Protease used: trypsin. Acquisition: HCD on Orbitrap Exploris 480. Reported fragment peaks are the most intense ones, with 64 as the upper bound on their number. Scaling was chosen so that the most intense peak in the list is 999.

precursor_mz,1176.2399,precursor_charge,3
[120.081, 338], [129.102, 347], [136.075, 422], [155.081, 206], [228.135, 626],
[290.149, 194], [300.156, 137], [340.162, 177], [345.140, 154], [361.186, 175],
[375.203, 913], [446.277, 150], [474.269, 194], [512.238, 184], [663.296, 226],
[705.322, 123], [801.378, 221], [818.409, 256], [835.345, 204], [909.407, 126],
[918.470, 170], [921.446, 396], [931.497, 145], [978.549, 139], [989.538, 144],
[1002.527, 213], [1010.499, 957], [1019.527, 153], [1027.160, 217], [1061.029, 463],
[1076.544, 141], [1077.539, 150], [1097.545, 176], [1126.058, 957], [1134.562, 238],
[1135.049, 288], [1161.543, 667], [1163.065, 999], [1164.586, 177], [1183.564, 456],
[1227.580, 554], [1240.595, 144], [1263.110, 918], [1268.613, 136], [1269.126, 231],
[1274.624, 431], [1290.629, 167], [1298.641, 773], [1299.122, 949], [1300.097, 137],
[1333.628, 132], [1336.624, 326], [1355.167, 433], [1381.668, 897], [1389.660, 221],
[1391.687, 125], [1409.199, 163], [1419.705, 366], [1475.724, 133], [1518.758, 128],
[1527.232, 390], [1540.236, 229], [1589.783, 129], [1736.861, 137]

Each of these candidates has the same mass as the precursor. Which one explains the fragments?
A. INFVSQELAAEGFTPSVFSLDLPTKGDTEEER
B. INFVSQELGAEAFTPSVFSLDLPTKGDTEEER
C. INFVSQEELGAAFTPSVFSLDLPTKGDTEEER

A, peptide INFVSQELAAEGFTPSVFSLDLPTKGDTEEER. For the b and y ions, the match counts are 24 for A, 20 for B and 19 for C.

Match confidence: 90%
Peak identities:
- y5, 663.296
- y7, 835.345
- y10, 1161.543
- y11, 1274.624
- y12, 1389.660
- y14, 1589.783
- y15, 1736.861
- y16(2+), 918.470
- y18(2+), 1010.499
- y19(2+), 1061.029
- y20(2+), 1134.562
- y21(2+), 1163.065
- y22(2+), 1227.580
- y23(2+), 1263.110
- y24(2+), 1298.641
- y25(2+), 1355.167
- y26(2+), 1419.705
- y28(2+), 1527.232
- b2, 228.135
- b3, 375.203
- b4, 474.269
- b7, 818.409
- b8, 931.497
- b9, 1002.527
- y20-NH3(2+), 1126.058
- b7-NH3, 801.378
- a4, 446.277
- SQE internal, 345.140
- NFV internal, 361.186
- immonium F, 120.081